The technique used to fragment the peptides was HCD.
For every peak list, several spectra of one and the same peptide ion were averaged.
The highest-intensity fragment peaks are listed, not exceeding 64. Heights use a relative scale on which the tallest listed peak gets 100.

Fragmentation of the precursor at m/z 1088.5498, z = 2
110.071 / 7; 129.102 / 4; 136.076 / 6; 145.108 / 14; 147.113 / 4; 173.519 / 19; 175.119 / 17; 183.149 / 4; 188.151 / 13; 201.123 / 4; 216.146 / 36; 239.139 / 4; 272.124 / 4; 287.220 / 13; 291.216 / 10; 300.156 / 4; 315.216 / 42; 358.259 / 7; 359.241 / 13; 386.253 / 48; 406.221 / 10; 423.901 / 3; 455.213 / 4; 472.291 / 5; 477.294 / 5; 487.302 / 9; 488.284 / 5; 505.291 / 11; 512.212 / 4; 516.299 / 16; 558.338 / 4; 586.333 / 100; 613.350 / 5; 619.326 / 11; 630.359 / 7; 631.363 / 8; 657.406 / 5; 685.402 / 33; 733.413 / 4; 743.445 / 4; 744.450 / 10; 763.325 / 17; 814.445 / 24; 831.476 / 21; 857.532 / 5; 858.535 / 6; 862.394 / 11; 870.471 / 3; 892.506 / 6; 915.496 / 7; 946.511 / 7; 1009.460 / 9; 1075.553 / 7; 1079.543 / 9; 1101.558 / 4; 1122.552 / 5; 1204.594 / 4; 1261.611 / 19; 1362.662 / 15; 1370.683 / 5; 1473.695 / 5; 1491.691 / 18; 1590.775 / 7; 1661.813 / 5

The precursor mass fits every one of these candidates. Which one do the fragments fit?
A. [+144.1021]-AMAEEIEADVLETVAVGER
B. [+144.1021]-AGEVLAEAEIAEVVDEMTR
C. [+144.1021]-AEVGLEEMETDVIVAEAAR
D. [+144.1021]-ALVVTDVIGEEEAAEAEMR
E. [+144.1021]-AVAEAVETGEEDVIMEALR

E. b and y ions matched: 4 for A, 6 for B, 2 for C, 3 for D and 21 for E.

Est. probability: 0.99
Assignments:
y1 175.12
y3 359.24
y4 488.28
y5 619.33
y7 831.48
y8 946.51
y9 1075.55
y10 1204.59
y11 1261.61
y12 1362.66
y13 1491.69
y14 1590.78
y15 1661.81
b1 216.15
b2 315.22
b3 386.25
b5 586.33
b6 685.40
b7 814.45
b8 915.50
b10 1101.56
y13-H2O 1473.70
a1 188.15
a2 287.22
a3 358.26
a5 558.34
a6 657.41
prec-H2O++ 1079.54
int AEA 272.12
int VAE 300.16
tag ion 145.11